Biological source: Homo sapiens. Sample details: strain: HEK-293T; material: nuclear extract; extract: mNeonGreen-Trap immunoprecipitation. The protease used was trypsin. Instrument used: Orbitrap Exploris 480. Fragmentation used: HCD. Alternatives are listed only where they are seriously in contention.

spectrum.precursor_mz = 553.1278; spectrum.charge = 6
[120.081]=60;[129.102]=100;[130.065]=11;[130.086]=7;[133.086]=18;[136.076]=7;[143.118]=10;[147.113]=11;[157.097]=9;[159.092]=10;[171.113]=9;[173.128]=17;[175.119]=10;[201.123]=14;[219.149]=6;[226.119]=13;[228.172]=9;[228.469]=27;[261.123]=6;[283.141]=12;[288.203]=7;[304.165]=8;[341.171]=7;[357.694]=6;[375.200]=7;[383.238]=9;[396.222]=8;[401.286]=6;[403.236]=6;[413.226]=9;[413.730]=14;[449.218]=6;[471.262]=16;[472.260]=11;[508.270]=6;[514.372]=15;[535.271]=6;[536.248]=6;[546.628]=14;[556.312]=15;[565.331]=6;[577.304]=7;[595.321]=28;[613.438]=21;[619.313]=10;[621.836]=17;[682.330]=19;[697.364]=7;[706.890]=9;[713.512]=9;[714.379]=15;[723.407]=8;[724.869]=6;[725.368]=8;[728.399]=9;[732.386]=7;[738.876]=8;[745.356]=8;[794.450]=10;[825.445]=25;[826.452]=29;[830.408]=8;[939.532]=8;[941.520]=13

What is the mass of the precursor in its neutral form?
Taking the proton mass 1.00728 off the m/z and then multiplying by 6 gives 3312.723 Da.

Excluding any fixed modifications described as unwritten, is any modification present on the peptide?
No, none.

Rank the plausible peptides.
1) VKFEDIKDWSDLVTPQGIMGIFAKPDHVK (0.99)

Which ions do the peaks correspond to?
120.08 = F immonium, 129.10 = y1-H2O, 130.09 = y1-NH3, 147.11 = y1, 159.09 = W immonium, 228.17 = b2, 283.14 = int(PQG), 357.69 = b6-H2O^2+, 383.24 = y3, 396.22 = int(PQGI), 449.22 = int(MGIF), 471.26 = y8^2+, 546.63 = y15^3+, 556.31 = y10^2+, 577.30 = y5-H2O, 595.32 = y5, 619.31 = b5, 621.84 = y11^2+, 682.33 = b11^2+, 706.89 = y13^2+, 714.38 = b6-H2O, 723.41 = y6, 732.39 = b6, 738.88 = b12^2+, 794.45 = y7, 830.41 = b14-NH3^2+, 941.52 = y8
Probable second peptide in the scan: GVFVQSVLPYFVATK/3 at m/z 552.31, with 157.10 = b2, 304.17 = b3, 403.24 = b4, 565.33 = y5, 728.40 = y6, 825.45 = y7